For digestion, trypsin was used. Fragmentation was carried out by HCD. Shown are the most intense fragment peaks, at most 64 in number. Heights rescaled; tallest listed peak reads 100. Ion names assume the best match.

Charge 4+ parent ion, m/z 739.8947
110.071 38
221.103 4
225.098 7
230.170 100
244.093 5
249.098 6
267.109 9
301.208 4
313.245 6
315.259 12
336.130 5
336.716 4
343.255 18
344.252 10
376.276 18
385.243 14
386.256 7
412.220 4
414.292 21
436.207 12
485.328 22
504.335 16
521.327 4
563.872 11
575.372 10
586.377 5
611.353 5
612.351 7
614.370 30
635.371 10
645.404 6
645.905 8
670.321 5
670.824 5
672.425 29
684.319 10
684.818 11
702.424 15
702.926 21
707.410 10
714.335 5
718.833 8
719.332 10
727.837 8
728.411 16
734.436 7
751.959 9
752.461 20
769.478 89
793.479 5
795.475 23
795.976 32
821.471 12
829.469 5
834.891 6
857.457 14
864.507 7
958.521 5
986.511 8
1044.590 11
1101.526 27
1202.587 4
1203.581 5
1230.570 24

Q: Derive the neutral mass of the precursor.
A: It is 2955.550 Da, since (m/z − 1.00728) × 4 gives that value.

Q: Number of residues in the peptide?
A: Residue count: 20.

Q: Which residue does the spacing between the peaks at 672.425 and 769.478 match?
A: Spacing 97.053 -> proline (P), residue mass 97.053.

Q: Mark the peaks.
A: 376.28: y1 +K[+229.1629]; 504.34: y2 +Q; 575.37: y3 +A; 672.43: y4 +P; 336.72: y4^2; 769.48: y5 +P; 385.24: y5^2; 563.87: y6^2 +K[+229.1629]; 645.40: y7^2 +Y; 702.42: y8^2 +N; 751.96: y9^2 +V; 795.48: y10^2 +S; 343.26: b1 +[+229.1629]-I; 414.29: b2 +A; 485.33: b3 +A; 614.37: b4 +E; 728.41: b5 +N; 857.46: b6 +E; 1101.53: b8 +ED; 1230.57: b9 +E; 684.32: b10^2 +H; 727.84: b11^2 +S; 718.83: b11-H2O^2; 315.26: a1; 586.38: a4; 225.10: int. HS; 244.09: int. EN; 249.10: int. EH-H2O; 267.11: int. EH; 521.33: int. YK[+229.1629]; 635.37: int. NYK[+229.1629]; 734.44: int. VNYK[+229.1629]; 110.07: imm H; 230.17: tag ion; 645.91: y7^2+i; 684.82: b10^2+i; 702.93: y8^2+i; 719.33: b11-H2O^2+i; 795.98: y10^2+i

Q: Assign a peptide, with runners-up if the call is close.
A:
- [+229.1629]-IAAENEEDEHSVNYK[+229.1629]PPAQK[+229.1629] (very high)

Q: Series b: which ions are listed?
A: b1, b2, b3, b4, b5, b6, b8, b9, b10 and b11.